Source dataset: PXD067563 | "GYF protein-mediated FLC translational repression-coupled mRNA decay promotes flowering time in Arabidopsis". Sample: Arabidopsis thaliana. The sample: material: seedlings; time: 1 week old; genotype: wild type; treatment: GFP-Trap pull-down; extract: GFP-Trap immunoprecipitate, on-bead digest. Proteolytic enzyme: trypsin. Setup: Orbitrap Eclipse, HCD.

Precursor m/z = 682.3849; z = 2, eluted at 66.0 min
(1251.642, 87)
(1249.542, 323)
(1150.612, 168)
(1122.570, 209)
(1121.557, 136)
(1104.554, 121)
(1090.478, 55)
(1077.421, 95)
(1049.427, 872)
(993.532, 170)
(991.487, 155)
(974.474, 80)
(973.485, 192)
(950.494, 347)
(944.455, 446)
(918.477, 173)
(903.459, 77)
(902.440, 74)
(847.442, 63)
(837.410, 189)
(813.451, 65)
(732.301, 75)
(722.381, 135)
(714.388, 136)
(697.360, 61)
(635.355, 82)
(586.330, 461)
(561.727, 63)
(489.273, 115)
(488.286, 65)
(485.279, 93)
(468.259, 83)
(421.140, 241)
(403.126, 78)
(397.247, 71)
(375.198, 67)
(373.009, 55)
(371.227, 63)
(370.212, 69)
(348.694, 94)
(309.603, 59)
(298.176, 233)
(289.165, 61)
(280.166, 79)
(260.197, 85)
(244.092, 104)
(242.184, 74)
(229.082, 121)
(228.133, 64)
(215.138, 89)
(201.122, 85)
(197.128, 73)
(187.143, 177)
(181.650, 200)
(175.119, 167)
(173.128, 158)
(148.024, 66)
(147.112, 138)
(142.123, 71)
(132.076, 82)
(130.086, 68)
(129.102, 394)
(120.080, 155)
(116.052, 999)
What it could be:
1) KLEGGPFFDLLK | near certain, 99%
Modified residues: none
Error: +0.4 ppm
Explained intensity: 20%
Bonds covered: 6 of 11
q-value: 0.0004
Ion assignments: 120.080 F immonium, 129.102 y1-H2O, 130.086 y1-NH3, 147.112 y1, 242.184 b2, 260.197 y2, 371.227 b3, 485.279 b5, 973.485 b9-H2O, 974.474 b9-NH3, 991.487 b9, 993.532 y9, 1104.554 b10, 1122.570 y10
Another precursor seems to contribute: ITTVLDSFLNNK [z=2] - 215.138 b2, 375.198 y3, 722.381 y6, 837.410 y7, 950.494 y8, 1150.612 y10